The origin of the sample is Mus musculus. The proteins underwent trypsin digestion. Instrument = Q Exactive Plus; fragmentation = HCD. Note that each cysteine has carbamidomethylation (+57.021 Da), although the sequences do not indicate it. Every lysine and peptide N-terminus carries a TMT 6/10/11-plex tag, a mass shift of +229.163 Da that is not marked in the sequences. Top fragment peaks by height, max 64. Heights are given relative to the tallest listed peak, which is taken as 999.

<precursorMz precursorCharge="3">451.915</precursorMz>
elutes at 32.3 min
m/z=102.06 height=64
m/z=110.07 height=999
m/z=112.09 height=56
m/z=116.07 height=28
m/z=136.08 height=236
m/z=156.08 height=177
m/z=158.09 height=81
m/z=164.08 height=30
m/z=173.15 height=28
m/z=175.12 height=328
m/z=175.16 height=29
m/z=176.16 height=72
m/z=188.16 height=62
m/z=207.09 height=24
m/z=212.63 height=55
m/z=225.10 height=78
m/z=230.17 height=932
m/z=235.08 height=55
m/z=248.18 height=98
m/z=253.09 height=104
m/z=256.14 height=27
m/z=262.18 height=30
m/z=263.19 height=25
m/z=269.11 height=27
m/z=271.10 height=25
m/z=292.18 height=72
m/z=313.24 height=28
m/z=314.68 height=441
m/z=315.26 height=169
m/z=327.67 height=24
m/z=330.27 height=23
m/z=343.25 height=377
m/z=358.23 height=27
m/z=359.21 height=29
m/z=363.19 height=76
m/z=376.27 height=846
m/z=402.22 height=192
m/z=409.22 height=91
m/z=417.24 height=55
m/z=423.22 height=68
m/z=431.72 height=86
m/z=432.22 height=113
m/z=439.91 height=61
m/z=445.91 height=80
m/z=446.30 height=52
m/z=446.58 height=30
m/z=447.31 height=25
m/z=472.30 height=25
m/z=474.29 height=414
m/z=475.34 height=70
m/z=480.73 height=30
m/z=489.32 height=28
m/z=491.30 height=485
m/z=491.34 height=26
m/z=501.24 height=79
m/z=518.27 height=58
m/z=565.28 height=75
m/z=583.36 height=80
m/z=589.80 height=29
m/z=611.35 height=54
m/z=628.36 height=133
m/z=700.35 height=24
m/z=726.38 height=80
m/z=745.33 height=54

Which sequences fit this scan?
IMHN(+0.98)HDK - near certain, 99%

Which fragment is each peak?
{"imm H": 110.07, "internal HN(+0.98)-CO": 225.10, "intact tag": 230.17, "internal HN(+0.98)": 253.09, "internal MH": 269.11, "y3++": 314.68, "a1": 315.26, "b1": 343.25, "y4-H2O++": 363.19, "y1": 376.27, "b5-H2O++": 423.22, "y5-H2O++": 431.72, "b5++": 432.22, "p-H2O+++": 445.91, "a2": 446.30, "b2": 474.29, "b6-H2O++": 480.73, "y2": 491.30, "a3": 583.36, "b3": 611.35, "y3": 628.36, "b4": 726.38}

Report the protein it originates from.
Phosphatidylinositol 3-kinase regulatory subunit alpha (Pik3r1, P26450), residues 524 to 530.

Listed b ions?
b1, b2, b3, b4 and b5.

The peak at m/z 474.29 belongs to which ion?
The peak at m/z 474.29 is b2: the first 2 residues (IM), charge 1+.